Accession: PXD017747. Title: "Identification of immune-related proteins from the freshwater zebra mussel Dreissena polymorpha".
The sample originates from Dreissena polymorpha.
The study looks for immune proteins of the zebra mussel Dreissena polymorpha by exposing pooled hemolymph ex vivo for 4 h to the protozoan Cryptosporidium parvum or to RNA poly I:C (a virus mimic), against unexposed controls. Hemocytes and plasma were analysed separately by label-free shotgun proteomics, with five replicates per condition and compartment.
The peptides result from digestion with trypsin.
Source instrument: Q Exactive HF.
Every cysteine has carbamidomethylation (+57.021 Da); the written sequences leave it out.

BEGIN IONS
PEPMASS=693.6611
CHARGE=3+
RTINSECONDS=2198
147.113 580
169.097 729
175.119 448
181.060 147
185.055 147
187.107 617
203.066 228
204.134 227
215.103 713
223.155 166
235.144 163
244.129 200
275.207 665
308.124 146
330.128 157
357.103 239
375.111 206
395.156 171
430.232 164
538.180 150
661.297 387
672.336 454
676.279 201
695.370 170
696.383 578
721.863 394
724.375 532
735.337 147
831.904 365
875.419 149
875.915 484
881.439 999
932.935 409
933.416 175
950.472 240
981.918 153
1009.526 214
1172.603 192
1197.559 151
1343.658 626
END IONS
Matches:
- VDDSGYVGNYKGEGTFDKK: secure
Modified residues: none
Chemical formula: C91H135N23O33
Share of listed intensity explained: 57%
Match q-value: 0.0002
Order taken from the database: V1-D2, G5-Y6, G8-N9, G12-E13, G14-D17
Peaks accounted for:
147.113	y1 +K
275.207	y2 +K
695.370	y6
881.439	y8 +GE
1009.526	y9 +K
1172.603	y10 +Y
1343.658	y12 +GN
672.336	y12²⁺
721.863	y13²⁺ +V
831.904	y15²⁺ +GY
875.419	y16²⁺ +S
932.935	y17²⁺ +D
215.103	b2 +VD
330.128	b3 +D
187.107	a2
185.055	internal DS-H2O
203.066	internal DS
244.129	internal DK
308.124	internal SGY
375.111	internal DDSG